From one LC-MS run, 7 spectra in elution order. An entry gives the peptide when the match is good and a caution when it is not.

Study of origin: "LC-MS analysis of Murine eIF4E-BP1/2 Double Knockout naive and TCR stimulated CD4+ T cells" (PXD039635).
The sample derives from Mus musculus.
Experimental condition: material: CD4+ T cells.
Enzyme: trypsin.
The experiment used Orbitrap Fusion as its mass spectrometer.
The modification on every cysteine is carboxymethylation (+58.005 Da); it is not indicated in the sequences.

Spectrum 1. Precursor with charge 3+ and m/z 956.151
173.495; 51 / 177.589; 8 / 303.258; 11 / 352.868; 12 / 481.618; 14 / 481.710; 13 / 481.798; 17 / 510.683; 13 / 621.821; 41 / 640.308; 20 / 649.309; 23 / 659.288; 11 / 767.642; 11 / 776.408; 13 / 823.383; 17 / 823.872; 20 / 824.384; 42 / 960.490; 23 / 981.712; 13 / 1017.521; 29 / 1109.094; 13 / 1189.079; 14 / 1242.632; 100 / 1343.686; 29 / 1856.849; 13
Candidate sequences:
1. QQEAPSNLSVNELLTPQGPSPFTQQR 0.60
Marked peaks:
173.495; 51 [n/a] / 177.589; 8 [n/a] / 303.258; 11 [n/a] / 352.868; 12 [n/a] / 481.618; 14 [n/a] / 481.710; 13 [n/a] / 481.798; 17 [n/a] / 510.683; 13 [n/a] / 621.821; 41 [y11^2+] / 640.308; 20 [n/a] / 649.309; 23 [n/a] / 659.288; 11 [n/a] / 767.642; 11 [n/a] / 776.408; 13 [y6] / 823.383; 17 [n/a] / 823.872; 20 [n/a] / 824.384; 42 [n/a] / 960.490; 23 [y8] / 981.712; 13 [n/a] / 1017.521; 29 [y9] / 1109.094; 13 [n/a] / 1189.079; 14 [n/a] / 1242.632; 100 [y11] / 1343.686; 29 [y12] / 1856.849; 13 [n/a]

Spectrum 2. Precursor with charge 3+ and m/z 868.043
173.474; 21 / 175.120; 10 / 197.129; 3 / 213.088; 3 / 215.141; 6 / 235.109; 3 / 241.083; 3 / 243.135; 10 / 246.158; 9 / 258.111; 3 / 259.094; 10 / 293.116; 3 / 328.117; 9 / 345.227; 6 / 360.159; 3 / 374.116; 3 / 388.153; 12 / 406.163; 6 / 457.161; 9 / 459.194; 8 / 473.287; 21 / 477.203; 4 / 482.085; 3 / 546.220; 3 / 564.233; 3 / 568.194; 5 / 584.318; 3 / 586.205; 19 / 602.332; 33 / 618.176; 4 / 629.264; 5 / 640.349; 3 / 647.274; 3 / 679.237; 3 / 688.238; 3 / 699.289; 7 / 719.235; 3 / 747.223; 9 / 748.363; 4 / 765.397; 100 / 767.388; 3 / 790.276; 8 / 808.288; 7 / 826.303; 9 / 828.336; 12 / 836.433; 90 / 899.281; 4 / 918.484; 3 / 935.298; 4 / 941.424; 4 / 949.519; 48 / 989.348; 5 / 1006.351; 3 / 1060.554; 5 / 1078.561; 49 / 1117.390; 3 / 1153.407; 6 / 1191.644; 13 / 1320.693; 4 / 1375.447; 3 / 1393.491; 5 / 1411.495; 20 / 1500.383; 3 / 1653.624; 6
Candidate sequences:
1. EEFASTCPDDEEIELAYEQVAR 0.99
Formula: C110H164N26O45S
Calculated mass: 2601.1065 Da
Marked peaks:
173.474; 21 [n/a] / 175.120; 10 [y1] / 197.129; 3 [n/a] / 213.088; 3 [internal PD] / 215.141; 6 [internal EI-CO] / 235.109; 3 [internal AY] / 241.083; 3 [b2-H2O] / 243.135; 10 [internal EI] / 246.158; 9 [y2] / 258.111; 3 [internal EQ] / 259.094; 10 [b2] / 293.116; 3 [internal YE] / 328.117; 9 [internal PDD] / 345.227; 6 [y3] / 360.159; 3 [n/a] / 374.116; 3 [n/a] / 388.153; 12 [b3-H2O] / 406.163; 6 [b3] / 457.161; 9 [internal PDDE] / 459.194; 8 [b4-H2O] / 473.287; 21 [y4] / 477.203; 4 [b4] / 482.085; 3 [n/a] / 546.220; 3 [b5-H2O] / 564.233; 3 [b5] / 568.194; 5 [n/a] / 584.318; 3 [y5-H2O] / 586.205; 19 [internal PDDEE] / 602.332; 33 [y5] / 618.176; 4 [n/a] / 629.264; 5 [n/a] / 640.349; 3 [n/a] / 647.274; 3 [b6-H2O] / 679.237; 3 [n/a] / 688.238; 3 [n/a] / 699.289; 7 [internal PDDEEI] / 719.235; 3 [n/a] / 747.223; 9 [n/a] / 748.363; 4 [y6-NH3] / 765.397; 100 [y6] / 767.388; 3 [n/a] / 790.276; 8 [n/a] / 808.288; 7 [b7-H2O] / 826.303; 9 [b7] / 828.336; 12 [n/a] / 836.433; 90 [y7] / 899.281; 4 [n/a] / 918.484; 3 [n/a] / 935.298; 4 [n/a] / 941.424; 4 [n/a] / 949.519; 48 [y8] / 989.348; 5 [n/a] / 1006.351; 3 [n/a] / 1060.554; 5 [y9-H2O] / 1078.561; 49 [y9] / 1117.390; 3 [n/a] / 1153.407; 6 [b10] / 1191.644; 13 [y10] / 1320.693; 4 [y11] / 1375.447; 3 [n/a] / 1393.491; 5 [b12-H2O] / 1411.495; 20 [b12] / 1500.383; 3 [n/a] / 1653.624; 6 [b14]

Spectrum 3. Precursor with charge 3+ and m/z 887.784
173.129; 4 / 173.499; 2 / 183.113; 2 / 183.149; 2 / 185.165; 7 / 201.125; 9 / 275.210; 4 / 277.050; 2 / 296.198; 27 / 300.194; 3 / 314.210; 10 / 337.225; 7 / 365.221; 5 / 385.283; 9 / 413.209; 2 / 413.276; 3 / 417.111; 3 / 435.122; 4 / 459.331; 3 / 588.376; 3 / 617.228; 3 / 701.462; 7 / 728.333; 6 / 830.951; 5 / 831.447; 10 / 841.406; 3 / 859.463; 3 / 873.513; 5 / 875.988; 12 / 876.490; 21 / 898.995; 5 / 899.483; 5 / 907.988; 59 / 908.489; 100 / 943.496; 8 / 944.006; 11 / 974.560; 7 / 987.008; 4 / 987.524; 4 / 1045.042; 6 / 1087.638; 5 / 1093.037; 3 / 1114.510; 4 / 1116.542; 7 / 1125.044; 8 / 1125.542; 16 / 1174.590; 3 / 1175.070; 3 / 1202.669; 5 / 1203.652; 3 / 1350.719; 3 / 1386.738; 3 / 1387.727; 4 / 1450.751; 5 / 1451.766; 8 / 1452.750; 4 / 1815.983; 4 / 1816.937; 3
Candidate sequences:
1. LSLVCDSAPGPITM[+15.9949]DLTGDLEALKK 0.99
Formula: C114H193N27O41S2
Calculated mass: 2660.3289 Da
Marked peaks:
173.129; 4 [a2] / 173.499; 2 [n/a] / 183.113; 2 [b2-H2O] / 183.149; 2 [n/a] / 185.165; 7 [n/a] / 201.125; 9 [b2] / 275.210; 4 [y2] / 277.050; 2 [internal CD] / 296.198; 27 [b3-H2O] / 300.194; 3 [internal SLV] / 314.210; 10 [b3] / 337.225; 7 [n/a] / 365.221; 5 [internal PGPI] / 385.283; 9 [a4] / 413.209; 2 [n/a] / 413.276; 3 [b4] / 417.111; 3 [n/a] / 435.122; 4 [internal CDSA] / 459.331; 3 [y4] / 588.376; 3 [y5] / 617.228; 3 [n/a] / 701.462; 7 [y6] / 728.333; 6 [n/a] / 830.951; 5 [y15^2+] / 831.447; 10 [n/a] / 841.406; 3 [n/a] / 859.463; 3 [y16^2+] / 873.513; 5 [y8] / 875.988; 12 [y17-CH4SO^2+] / 876.490; 21 [y17-CH4SO^2+ isotope] / 898.995; 5 [n/a] / 899.483; 5 [y17-NH3^2+] / 907.988; 59 [y17^2+] / 908.489; 100 [y17^2+ isotope] / 943.496; 8 [y18^2+] / 944.006; 11 [y18^2+ isotope] / 974.560; 7 [y9] / 987.008; 4 [n/a] / 987.524; 4 [n/a] / 1045.042; 6 [n/a] / 1087.638; 5 [y10] / 1093.037; 3 [n/a] / 1114.510; 4 [n/a] / 1116.542; 7 [y21-NH3^2+] / 1125.044; 8 [y21^2+] / 1125.542; 16 [y21^2+ isotope] / 1174.590; 3 [y22^2+] / 1175.070; 3 [n/a] / 1202.669; 5 [y11] / 1203.652; 3 [n/a] / 1350.719; 3 [n/a] / 1386.738; 3 [n/a] / 1387.727; 4 [n/a] / 1450.751; 5 [y13] / 1451.766; 8 [y13 isotope] / 1452.750; 4 [n/a] / 1815.983; 4 [n/a] / 1816.937; 3 [n/a]

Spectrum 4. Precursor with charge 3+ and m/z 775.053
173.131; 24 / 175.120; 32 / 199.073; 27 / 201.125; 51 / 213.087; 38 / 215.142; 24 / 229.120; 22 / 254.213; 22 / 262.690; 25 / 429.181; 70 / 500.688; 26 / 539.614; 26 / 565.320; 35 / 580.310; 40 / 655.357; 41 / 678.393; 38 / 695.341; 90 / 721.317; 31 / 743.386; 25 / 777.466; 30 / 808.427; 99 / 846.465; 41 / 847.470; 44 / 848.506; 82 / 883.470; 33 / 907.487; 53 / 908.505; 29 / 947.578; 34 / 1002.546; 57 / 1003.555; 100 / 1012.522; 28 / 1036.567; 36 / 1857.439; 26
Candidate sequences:
1. SVAHLFIDETSSEVLDELYR 0.90
Formula: C103H159N25O36
Calculated mass: 2322.1380 Da
Marked peaks:
173.131; 24 [n/a] / 175.120; 32 [y1] / 199.073; 27 [n/a] / 201.125; 51 [n/a] / 213.087; 38 [n/a] / 215.142; 24 [n/a] / 229.120; 22 [n/a] / 254.213; 22 [n/a] / 262.690; 25 [n/a] / 429.181; 70 [n/a] / 500.688; 26 [n/a] / 539.614; 26 [n/a] / 565.320; 35 [n/a] / 580.310; 40 [y4] / 655.357; 41 [b6] / 678.393; 38 [n/a] / 695.341; 90 [y5] / 721.317; 31 [n/a] / 743.386; 25 [n/a] / 777.466; 30 [n/a] / 808.427; 99 [y6] / 846.465; 41 [n/a] / 847.470; 44 [n/a] / 848.506; 82 [n/a] / 883.470; 33 [b8] / 907.487; 53 [y7] / 908.505; 29 [n/a] / 947.578; 34 [n/a] / 1002.546; 57 [n/a] / 1003.555; 100 [n/a] / 1012.522; 28 [b9] / 1036.567; 36 [n/a] / 1857.439; 26 [n/a]

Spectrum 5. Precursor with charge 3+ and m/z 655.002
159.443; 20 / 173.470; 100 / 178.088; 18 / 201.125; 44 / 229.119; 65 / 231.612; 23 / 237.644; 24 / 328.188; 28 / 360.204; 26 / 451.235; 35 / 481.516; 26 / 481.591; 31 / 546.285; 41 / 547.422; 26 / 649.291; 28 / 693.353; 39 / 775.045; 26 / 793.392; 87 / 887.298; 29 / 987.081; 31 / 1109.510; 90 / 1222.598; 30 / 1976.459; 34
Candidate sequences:
1. DLVVSQVISAEEFWANR 0.90
Formula: C88H135N23O28
Calculated mass: 1961.9847 Da
Marked peaks:
159.443; 20 [n/a] / 173.470; 100 [n/a] / 178.088; 18 [n/a] / 201.125; 44 [a2] / 229.119; 65 [b2] / 231.612; 23 [n/a] / 237.644; 24 [n/a] / 328.188; 28 [b3] / 360.204; 26 [y3] / 451.235; 35 [n/a] / 481.516; 26 [n/a] / 481.591; 31 [n/a] / 546.285; 41 [y4] / 547.422; 26 [n/a] / 649.291; 28 [n/a] / 693.353; 39 [y5] / 775.045; 26 [n/a] / 793.392; 87 [n/a] / 887.298; 29 [n/a] / 987.081; 31 [n/a] / 1109.510; 90 [y9] / 1222.598; 30 [y10] / 1976.459; 34 [n/a]

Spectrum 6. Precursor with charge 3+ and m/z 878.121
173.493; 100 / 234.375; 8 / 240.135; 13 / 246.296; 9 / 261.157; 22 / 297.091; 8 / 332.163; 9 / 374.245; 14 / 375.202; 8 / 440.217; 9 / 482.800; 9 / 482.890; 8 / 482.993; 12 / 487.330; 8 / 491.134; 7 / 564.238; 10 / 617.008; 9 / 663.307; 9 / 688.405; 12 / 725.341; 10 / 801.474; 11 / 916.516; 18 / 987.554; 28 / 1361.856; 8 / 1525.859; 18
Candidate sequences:
1. YAVDDVPFSIPAAAEVADLSNIINK 0.90
Formula: C119H186N28O39
Calculated mass: 2631.3432 Da
Marked peaks:
173.493; 100 [n/a] / 234.375; 8 [n/a] / 240.135; 13 [internal PAA] / 246.296; 9 [n/a] / 261.157; 22 [y2] / 297.091; 8 [n/a] / 332.163; 9 [internal PFS] / 374.245; 14 [y3] / 375.202; 8 [n/a] / 440.217; 9 [internal PAAAE] / 482.800; 9 [n/a] / 482.890; 8 [n/a] / 482.993; 12 [n/a] / 487.330; 8 [y4] / 491.134; 7 [n/a] / 564.238; 10 [b5] / 617.008; 9 [n/a] / 663.307; 9 [b6] / 688.405; 12 [y6] / 725.341; 10 [n/a] / 801.474; 11 [y7] / 916.516; 18 [y8] / 987.554; 28 [y9] / 1361.856; 8 [n/a] / 1525.859; 18 [y15]

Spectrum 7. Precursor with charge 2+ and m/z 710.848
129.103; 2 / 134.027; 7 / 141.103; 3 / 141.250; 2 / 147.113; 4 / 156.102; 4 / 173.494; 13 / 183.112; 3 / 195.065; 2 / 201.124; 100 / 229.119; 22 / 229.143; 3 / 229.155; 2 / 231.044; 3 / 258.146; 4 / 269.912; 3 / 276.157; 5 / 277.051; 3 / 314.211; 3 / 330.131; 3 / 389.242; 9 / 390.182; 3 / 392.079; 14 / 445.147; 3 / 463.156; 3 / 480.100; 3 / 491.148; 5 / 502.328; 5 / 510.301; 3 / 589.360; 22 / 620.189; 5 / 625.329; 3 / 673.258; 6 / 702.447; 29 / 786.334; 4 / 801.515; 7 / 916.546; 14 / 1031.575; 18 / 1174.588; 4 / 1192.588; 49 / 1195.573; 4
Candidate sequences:
1. DLDELM[+15.9949]EAVLEK 0.90
Formula: C60H101N13O24S
Calculated mass: 1419.6803 Da
Marked peaks:
129.103; 2 [y1-H2O] / 134.027; 7 [n/a] / 141.103; 3 [n/a] / 141.250; 2 [n/a] / 147.113; 4 [y1] / 156.102; 4 [n/a] / 173.494; 13 [n/a] / 183.112; 3 [n/a] / 195.065; 2 [n/a] / 201.124; 100 [a2] / 229.119; 22 [b2] / 229.143; 3 [n/a] / 229.155; 2 [n/a] / 231.044; 3 [n/a] / 258.146; 4 [y2-H2O] / 269.912; 3 [n/a] / 276.157; 5 [y2] / 277.051; 3 [n/a] / 314.211; 3 [n/a] / 330.131; 3 [n/a] / 389.242; 9 [y3] / 390.182; 3 [n/a] / 392.079; 14 [n/a] / 445.147; 3 [n/a] / 463.156; 3 [n/a] / 480.100; 3 [n/a] / 491.148; 5 [n/a] / 502.328; 5 [n/a] / 510.301; 3 [n/a] / 589.360; 22 [n/a] / 620.189; 5 [n/a] / 625.329; 3 [n/a] / 673.258; 6 [n/a] / 702.447; 29 [n/a] / 786.334; 4 [n/a] / 801.515; 7 [n/a] / 916.546; 14 [n/a] / 1031.575; 18 [n/a] / 1174.588; 4 [n/a] / 1192.588; 49 [y10] / 1195.573; 4 [n/a]